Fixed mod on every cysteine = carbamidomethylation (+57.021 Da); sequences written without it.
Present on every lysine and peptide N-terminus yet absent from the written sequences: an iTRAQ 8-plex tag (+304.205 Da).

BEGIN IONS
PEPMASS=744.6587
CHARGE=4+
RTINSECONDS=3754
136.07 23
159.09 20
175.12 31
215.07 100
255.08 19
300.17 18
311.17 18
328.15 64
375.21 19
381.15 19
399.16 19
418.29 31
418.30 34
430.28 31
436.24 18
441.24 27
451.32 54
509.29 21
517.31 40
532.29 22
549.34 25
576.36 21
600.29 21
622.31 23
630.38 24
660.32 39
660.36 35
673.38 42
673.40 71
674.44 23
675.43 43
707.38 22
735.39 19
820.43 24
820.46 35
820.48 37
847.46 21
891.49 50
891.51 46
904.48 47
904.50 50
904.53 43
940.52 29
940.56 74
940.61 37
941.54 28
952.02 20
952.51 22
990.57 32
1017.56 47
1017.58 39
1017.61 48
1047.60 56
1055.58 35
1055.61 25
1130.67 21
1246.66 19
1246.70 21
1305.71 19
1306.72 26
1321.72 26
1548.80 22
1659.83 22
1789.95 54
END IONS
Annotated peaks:
y7	673.40
y11	1047.60
b7	904.50
y9	891.51
b4	675.43
y5	517.31
b8	1017.58
y8	820.46
b1	418.30
y10	990.57
y4	430.28
y1	175.12
b3	576.36
b9	1130.67
y13	1246.70
What it could be:
* ITGVGDGILQGTEALAQGVAFGVSGVVR (99%)
Modifications: only the fixed ones
Error: -11.3 ppm
Explained intensity: 27%
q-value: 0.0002
Protein: Intermembrane lipid transfer protein VPS13-like C-terminal domain-containing protein (Ahy_Scaffold1g107046, A0A444WUE5)
Position in protein: 2812-2839
Observed mass: 2974.606 Da

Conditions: The analysed material came from Arachis hypogaea. Enzyme: trypsin. Mass spectrometer used: TripleTOF 5600.